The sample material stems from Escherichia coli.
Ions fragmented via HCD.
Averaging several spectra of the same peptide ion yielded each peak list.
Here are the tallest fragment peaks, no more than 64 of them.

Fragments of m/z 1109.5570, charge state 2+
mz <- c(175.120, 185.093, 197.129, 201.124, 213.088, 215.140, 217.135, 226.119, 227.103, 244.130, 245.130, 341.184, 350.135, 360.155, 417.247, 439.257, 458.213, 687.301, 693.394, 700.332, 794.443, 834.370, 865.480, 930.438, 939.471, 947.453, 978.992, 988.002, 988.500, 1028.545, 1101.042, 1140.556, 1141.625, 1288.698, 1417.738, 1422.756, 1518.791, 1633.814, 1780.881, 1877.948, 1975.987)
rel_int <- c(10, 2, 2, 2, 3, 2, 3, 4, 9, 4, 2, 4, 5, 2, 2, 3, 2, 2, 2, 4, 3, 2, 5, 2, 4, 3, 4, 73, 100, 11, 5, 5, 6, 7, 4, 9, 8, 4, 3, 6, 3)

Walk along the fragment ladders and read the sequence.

With m/z 1109.5570 and charge 2+, the precursor has a neutral mass of 2217.099 Da.

The y ions, taken from the C-terminus, build up from water plus a proton (19.018):
y1 175.120: +156.102 = R
y3 417.247: +242.127 = perhaps E + L/I, or K + N (order unknown)
y5 693.394: +276.147 = perhaps L/I + Y (order unknown)
y6 794.443: +101.049 = T
y7 865.480: +71.037 = A
y8 1028.545: +163.065 = Y
y9 1141.625: +113.080 = L/I
y10 1288.698: +147.073 = F
y11 1417.738: +129.040 = E
y12 1518.791: +101.053 = T
y13 1633.814: +115.023 = D
y14 1780.881: +147.067 = F
y15 1877.948: +97.067 = P
Remaining mass between the last y ion and MH+: 340.16 = unidentified residues

The b ladder begins at 1.007 (a proton) and is read from the N-terminus:
b2 244.130: +243.123 = perhaps D + K, or R + S (order unknown)
b3 341.184: +97.054 = P
b? 700.332: +359.148 = unidentified residues

From these steps alone: [gap 243.123]PPFDTEFLYAT[gap 276.147][gap 242.127]R. Each L may be isoleucine.

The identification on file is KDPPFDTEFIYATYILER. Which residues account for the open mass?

Gap 243.123 -> KD (243.122)
Gap 276.147 -> YI (276.147)
Gap 242.127 -> LE (242.127)
Calculated mass 2217.099 Da; observed 2217.099 Da.

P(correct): 0.99
Annotation: y16++ M+1 988.500, y16++ 988.002, y8 1028.545, y1 175.120, b2-NH3 227.103, y12 1518.791, y10 1288.698, y9 1141.625, y15 1877.948, parent-NH3++ 1101.042, y7 865.480, y15++ 939.471, b2-H2O 226.119, b2 244.130, y13 1633.814, y16-H2O++ 978.992, y11 1417.738, b3 341.184, b6 700.332, internal-DP 213.088, y14 1780.881, y6 794.443, internal-PF-CO 217.135, internal-PPFDTE 687.301, internal-DP-CO 185.093, internal-PFD 360.155, internal-PF 245.130, y3 417.247, y5 693.394